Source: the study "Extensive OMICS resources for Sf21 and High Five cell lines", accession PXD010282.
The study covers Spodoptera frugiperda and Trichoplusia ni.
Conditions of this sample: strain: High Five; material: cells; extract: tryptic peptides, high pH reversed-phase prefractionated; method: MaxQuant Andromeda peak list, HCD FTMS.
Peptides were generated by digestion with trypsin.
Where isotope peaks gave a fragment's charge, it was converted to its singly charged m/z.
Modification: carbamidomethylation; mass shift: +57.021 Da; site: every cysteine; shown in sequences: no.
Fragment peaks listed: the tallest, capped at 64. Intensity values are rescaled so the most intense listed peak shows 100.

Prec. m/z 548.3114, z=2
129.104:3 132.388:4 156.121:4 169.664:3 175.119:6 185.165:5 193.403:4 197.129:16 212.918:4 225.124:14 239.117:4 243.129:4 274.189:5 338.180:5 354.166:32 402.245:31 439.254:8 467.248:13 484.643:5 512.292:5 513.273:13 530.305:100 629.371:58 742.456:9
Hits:
1. [-17.0265]-QLELVQGAVR (confidence 99%)
Theoretical neutral mass: 1094.6084 Da; Bond coverage: 7 of 9; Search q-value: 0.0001; Observed mass: 1094.608 Da; Order not fixed by the main ion series: Q1-L2, G7-A8
Annotated peaks:
129.104 3 ?
132.388 4 ?
156.121 4 ?
169.664 3 ?
175.119 6 y1
185.165 5 ?
193.403 4 ?
197.129 16 a2
212.918 4 ?
225.124 14 b2
239.117 4 ?
243.129 4 ?
274.189 5 y2
338.180 5 ?
354.166 32 b3
402.245 31 y4
439.254 8 a4
467.248 13 b4
484.643 5 ?
512.292 5 ?
513.273 13 y5-NH3
530.305 100 y5
629.371 58 y6
742.456 9 y7